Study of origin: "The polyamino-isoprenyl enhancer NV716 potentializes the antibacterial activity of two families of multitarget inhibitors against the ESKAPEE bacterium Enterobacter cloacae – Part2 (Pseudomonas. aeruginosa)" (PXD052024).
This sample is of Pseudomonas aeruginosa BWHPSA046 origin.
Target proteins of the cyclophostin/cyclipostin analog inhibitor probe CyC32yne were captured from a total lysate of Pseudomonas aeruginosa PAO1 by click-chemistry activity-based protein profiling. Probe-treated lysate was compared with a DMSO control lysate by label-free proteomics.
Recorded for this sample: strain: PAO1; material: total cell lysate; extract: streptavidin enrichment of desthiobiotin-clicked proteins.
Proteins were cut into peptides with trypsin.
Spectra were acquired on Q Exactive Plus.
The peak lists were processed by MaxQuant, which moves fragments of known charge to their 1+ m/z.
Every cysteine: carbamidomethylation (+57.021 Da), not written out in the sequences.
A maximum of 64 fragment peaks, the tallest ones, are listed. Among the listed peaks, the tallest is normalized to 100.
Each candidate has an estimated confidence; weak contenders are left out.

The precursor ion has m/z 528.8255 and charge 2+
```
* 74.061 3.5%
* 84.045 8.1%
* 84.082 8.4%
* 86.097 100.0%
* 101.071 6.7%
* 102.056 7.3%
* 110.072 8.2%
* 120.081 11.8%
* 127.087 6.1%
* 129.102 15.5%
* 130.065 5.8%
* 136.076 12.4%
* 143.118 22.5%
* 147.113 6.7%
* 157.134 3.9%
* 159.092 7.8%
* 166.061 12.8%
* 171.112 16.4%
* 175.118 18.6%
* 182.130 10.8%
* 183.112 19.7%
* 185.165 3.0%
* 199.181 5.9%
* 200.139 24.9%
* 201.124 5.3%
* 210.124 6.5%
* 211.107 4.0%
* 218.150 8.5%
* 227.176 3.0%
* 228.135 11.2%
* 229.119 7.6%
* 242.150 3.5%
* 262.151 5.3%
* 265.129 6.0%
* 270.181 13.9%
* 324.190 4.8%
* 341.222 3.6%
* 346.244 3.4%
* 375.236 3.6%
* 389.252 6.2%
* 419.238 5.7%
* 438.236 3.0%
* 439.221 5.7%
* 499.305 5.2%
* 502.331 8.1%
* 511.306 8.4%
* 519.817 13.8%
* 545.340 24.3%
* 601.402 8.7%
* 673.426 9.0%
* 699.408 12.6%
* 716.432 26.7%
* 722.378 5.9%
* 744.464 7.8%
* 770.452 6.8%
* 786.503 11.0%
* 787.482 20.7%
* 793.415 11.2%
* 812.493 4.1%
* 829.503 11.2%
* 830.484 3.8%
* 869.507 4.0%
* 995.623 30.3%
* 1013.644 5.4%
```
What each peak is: 84.045: imm Q-NH3, 84.082: imm K-NH3, 86.097: imm L/I, 101.071: a1, 129.102: y1-H2O, 147.113: y1, 200.139: a2, 201.124: y2-NH3, 210.124: b2-H2O, 211.107: b2-NH3, 218.150: y2, 228.135: b2, 229.119: int LD, 324.190: b3-NH3, 341.222: b3, 389.252: y3, 438.236: b4-H2O, 439.221: b4-NH3, 502.331: y4, 519.817: precursor-H2O^2+, 601.402: y5, 699.408: y6-NH3, 716.432: y6, 812.493: y7-NH3, 829.503: y7
Best candidate: QVLDVLK[Carbamyl]AK
ID confidence: 90%
Mods: carbamylation on K7; Chemical formula: C47H85N13O14; Monoisotopic mass: 1055.6339 Da; Intensity explained: 46%; Bonds covered: 7 of 8; Stretches of unproven order: Q1-V2